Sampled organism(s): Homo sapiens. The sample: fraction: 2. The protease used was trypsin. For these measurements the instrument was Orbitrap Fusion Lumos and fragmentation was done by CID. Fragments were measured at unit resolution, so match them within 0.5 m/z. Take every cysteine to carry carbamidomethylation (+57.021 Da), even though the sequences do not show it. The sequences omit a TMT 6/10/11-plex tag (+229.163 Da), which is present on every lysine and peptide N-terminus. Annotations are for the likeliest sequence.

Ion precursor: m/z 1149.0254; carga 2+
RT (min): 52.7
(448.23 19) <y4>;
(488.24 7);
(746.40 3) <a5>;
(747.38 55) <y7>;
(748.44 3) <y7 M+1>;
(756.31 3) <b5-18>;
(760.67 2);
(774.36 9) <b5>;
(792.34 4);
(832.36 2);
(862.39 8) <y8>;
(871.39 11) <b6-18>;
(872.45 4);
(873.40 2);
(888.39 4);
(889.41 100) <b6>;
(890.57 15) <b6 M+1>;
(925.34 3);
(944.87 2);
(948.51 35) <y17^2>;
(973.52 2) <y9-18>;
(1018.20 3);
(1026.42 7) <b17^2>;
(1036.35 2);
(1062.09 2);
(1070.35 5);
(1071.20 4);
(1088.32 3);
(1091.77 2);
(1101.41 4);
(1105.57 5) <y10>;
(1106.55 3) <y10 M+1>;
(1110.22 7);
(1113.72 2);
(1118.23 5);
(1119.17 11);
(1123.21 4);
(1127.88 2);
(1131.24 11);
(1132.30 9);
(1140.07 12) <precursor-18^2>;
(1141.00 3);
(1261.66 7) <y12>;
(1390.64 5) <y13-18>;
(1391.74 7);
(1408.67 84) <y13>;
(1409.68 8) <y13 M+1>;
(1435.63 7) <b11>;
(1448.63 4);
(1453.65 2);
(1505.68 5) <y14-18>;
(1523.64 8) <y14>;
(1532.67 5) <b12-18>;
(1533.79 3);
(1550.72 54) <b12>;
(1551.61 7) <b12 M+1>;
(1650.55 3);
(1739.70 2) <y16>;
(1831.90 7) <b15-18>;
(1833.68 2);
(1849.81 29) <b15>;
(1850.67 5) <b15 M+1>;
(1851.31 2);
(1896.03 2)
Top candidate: GDRSEDFGVNEDLADSDAR
Reliability: 99%
Other contenders: none close
Modified residues: only the fixed ones
Formula: C90[13C]4H146N27[15N]O39
Calculated mass: 2296.0407 Da
Cleavages seen: 10 of 18
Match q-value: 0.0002
Protein: Annexin A1 (ANXA1, P04083)
Position in protein: 186-204
Taxon: Homo sapiens
Neutral mass: 2296.036 Da